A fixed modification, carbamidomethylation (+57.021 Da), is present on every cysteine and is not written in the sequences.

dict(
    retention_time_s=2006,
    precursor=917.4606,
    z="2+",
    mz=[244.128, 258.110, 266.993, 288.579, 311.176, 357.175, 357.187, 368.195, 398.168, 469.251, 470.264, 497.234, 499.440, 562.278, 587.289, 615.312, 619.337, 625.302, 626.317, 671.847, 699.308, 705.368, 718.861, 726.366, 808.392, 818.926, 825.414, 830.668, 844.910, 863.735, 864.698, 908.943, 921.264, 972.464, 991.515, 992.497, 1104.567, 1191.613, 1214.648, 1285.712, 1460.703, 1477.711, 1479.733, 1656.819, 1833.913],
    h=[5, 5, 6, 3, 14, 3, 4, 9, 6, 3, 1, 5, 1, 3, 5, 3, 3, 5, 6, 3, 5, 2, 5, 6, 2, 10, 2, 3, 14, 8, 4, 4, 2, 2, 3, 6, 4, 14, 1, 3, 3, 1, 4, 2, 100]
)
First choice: EAGVSAQSLETAANAMRK
Confidence: 0.90
Modified residues: none; Theoretical neutral mass: 1832.9051 Da; Bonds covered: 7 of 17; Species: Caulobacter vibrioides; Neutral mass: 1832.907 Da
Peak labels: y5+ = 619.337, y9+ = 991.515, y10+ = 1104.567, y11+ = 1191.613, b3+ = 258.110, b4+ = 357.175, b10+ = 972.464, y14-NH3+ = 1460.703, b6-H2O+ = 497.234, b7-H2O+ = 625.302, b9-H2O+ = 825.414, precursor-NH3++ = 908.943, precursor+ = 1833.913

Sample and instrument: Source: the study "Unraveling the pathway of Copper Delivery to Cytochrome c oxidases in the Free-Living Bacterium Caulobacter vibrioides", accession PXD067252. Derived from Caulobacter vibrioides NA1000. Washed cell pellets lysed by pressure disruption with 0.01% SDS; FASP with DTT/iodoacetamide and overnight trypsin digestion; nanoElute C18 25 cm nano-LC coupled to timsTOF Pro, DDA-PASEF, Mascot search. Conditions of this sample: strain: NA1000; material: whole cells. The peptides result from digestion with trypsin. Acquisition instrument: timsTOF Pro.